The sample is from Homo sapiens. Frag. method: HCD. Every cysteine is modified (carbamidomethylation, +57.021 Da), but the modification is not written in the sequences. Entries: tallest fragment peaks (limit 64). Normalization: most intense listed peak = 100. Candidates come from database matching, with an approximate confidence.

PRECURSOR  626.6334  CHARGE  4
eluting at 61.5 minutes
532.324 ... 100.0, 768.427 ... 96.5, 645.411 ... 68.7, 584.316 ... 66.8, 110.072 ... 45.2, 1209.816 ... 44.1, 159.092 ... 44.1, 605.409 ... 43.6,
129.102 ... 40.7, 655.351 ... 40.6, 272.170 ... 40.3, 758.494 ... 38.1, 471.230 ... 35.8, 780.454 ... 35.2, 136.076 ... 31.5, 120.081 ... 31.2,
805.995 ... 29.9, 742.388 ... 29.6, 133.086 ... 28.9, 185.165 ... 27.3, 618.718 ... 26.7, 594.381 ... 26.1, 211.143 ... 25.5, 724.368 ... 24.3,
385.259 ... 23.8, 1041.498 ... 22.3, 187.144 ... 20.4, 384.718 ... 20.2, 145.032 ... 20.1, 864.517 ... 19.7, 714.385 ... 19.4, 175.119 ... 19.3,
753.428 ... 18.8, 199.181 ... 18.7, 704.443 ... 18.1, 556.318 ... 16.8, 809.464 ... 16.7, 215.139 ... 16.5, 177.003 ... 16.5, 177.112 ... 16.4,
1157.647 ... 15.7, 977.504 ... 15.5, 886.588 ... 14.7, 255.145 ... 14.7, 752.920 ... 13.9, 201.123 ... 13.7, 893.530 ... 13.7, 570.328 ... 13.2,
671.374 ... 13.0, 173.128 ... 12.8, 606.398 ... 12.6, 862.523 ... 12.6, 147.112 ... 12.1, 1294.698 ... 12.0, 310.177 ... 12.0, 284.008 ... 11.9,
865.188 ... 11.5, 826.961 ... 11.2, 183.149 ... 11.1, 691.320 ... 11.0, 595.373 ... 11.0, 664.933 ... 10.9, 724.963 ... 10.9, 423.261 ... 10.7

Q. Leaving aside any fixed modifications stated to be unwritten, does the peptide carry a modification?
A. No, none to report.

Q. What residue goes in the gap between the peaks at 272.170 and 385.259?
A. Gap: 113.089 | Match: leucine or isoleucine (L/I) | Residue mass: 113.084

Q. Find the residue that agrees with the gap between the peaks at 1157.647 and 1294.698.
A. The spacing of 137.051 matches histidine (H), whose residue mass is 137.059.

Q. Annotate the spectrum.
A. 175.12 y1+ | 272.17 y2+ | 385.26 y3+ | 532.32 y4+ | 645.41 y5+ | 758.49 y6+ | 886.59 y7+ | 1209.82 y10+ | 605.41 y10++ | 806.00 y13++ | 862.52 y14++ | 594.38 b6+ | 780.45 b7+ | 893.53 b8+ | 1157.65 b10+ | 1294.70 b11+ | 752.92 b13++ | 809.46 b14++ | 255.15 y2-NH3+ | 570.33 b10-H2O++ | 864.52 b15-H2O++ | 183.15 PL-CO internal | 211.14 PL internal | 110.07 Imm-H | 120.08 Imm-F | 136.08 Imm-Y | 159.09 Imm-W | 753.43 b13++ iso1

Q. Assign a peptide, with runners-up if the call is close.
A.
1. VARPGLWLYTHPLIKLLFLPR	99%

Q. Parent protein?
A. Cytosolic arginine sensor for mTORC1 subunit 1 (CASTOR1, Q8WTX7), residues 15 to 35.

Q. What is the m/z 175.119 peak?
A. The annotation at m/z 175.119 is y1+, which stands for the last residue (R), charge 1+.

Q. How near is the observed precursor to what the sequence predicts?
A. With a calculated m/z of 626.6321, the error comes to +2.1 ppm.

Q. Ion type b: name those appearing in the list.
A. b6, b7, b8, b10, b11, b13 and b14.